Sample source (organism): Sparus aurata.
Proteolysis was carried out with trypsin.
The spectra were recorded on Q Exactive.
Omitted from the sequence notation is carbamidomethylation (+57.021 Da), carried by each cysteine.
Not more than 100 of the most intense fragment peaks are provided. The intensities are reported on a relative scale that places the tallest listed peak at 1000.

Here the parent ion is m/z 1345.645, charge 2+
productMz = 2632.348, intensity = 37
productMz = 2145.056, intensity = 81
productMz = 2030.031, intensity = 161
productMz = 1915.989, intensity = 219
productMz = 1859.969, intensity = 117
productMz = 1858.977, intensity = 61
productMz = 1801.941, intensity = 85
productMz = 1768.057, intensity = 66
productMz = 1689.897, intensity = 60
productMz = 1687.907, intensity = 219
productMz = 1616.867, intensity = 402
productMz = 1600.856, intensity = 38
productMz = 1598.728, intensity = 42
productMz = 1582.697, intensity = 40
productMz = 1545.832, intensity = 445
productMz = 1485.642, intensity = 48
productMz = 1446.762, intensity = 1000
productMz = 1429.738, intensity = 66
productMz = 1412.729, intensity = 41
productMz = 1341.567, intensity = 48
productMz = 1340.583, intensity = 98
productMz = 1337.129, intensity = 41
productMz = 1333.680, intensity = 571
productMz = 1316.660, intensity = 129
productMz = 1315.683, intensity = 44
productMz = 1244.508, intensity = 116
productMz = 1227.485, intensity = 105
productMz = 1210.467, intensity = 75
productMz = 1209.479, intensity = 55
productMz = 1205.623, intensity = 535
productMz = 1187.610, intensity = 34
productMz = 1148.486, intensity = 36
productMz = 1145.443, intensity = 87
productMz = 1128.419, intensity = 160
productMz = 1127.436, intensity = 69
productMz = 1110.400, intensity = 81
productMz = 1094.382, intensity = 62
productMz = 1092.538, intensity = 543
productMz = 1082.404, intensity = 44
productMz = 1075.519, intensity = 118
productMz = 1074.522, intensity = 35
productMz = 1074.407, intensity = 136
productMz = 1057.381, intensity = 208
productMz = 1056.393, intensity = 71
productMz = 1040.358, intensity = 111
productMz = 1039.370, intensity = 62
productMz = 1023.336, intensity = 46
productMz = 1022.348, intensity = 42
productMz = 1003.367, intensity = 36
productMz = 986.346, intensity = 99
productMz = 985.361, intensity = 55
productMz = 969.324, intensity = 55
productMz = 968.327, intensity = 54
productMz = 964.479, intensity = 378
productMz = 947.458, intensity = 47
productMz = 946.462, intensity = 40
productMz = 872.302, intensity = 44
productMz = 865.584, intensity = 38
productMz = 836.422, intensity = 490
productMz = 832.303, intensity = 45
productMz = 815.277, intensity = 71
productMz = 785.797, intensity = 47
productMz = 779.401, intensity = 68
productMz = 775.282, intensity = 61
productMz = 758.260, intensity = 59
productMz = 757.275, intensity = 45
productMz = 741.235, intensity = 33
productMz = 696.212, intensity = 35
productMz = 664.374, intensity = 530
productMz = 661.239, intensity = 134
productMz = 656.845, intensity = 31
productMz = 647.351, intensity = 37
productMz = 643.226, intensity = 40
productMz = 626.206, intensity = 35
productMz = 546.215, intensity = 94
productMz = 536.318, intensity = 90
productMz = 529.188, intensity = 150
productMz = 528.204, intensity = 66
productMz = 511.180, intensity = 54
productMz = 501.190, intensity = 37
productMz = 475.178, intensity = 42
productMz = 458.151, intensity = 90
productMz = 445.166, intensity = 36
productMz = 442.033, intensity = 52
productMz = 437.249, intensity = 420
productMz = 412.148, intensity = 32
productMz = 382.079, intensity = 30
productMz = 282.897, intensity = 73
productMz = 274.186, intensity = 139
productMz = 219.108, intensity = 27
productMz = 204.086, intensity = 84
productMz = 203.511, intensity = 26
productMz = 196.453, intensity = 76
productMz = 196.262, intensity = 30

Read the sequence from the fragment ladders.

Precursor (2+) at m/z 1345.645: neutral mass 2689.275 Da.

y fragments, read from the C-terminus, starting with one water and one proton (19.018):
y2 274.186: +255.168 = possibly R + V (order not shown)
y3 437.249: +163.063 = Y
y4 536.318: +99.069 = V
y5 664.374: +128.056 = Q
y6 779.401: +115.027 = D
y7 836.422: +57.021 = G
y8 964.479: +128.057 = Q
y9 1092.538: +128.059 = Q
y10 1205.623: +113.085 = L/I
y11 1333.680: +128.057 = Q
y12 1446.762: +113.082 = L/I
y13 1545.832: +99.070 = V
y14 1616.867: +71.035 = A
y15 1687.907: +71.040 = A
y16 1801.941: +114.034 = N
y17 1858.977: +57.036 = G
y18 1915.989: +57.012 = G
y19 2030.031: +114.042 = N
y20 2145.056: +115.025 = D
From: last y ion; to: whole peptide (MH+); difference: 545.23 = an unassigned stretch

b ladder, starting at 1.007 for a proton, read from the N-terminus:
b? 475.178: +474.171 = an unassigned stretch
b? 546.215: +71.037 = A
b? 661.239: +115.024 = D
b? 775.282: +114.043 = N
b? 832.303: +57.021 = G
b? 1003.367: +171.064 = possibly G + N (order not shown)
b? 1074.407: +71.040 = A
b? 1145.443: +71.036 = A
b? 1244.508: +99.065 = V
b? 1485.642: +241.134 = possibly L/I + Q (order not shown)
b? 1598.728: +113.086 = L/I

Reading, N- to C-terminus: [474.171]ADNGGNAAVLQLQQGDQVY[255.168] (unresolved stretches are given as masses). Read L as L or I.

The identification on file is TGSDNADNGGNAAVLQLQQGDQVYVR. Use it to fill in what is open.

- TGSDN: calculated 474.171, observed 474.171
- VR: calculated 255.170, observed 255.168
Calculated mass 2689.269 Da; observed 2689.275 Da.

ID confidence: confident
Fragment assignments:
274.186: y2
437.249: y3
458.151: b5-17
475.178: b5
528.204: b6-18
529.188: b6-17
536.318: y4
546.215: b6
643.226: b7-18
647.351: y5-17
661.239: b7
664.374: y5
757.275: b8-18
758.260: b8-17
775.282: b8
779.401: y6
815.277: b9-17
832.303: b9
836.422: y7
872.302: b10-17
946.462: y8-18
947.458: y8-17
964.479: y8
985.361: b11-18
986.346: b11-17
1003.367: b11
1056.393: b12-18
1057.381: b12-17
1074.407: b12
1074.522: y9-18
1075.519: y9-17
1092.538: y9
1127.436: b13-18
1128.419: b13-17
1145.443: b13
1187.610: y10-18
1205.623: y10
1227.485: b14-17
1244.508: b14
1316.660: y11-17
1333.680: y11
1337.129: precursor-17^2
1429.738: y12-17
1446.762: y12
1485.642: b16
1545.832: y13
1598.728: b17
1616.867: y14
1687.907: y15
1801.941: y16
1858.977: y17
1859.969: y17 iso1
1915.989: y18
2030.031: y19
2145.056: y20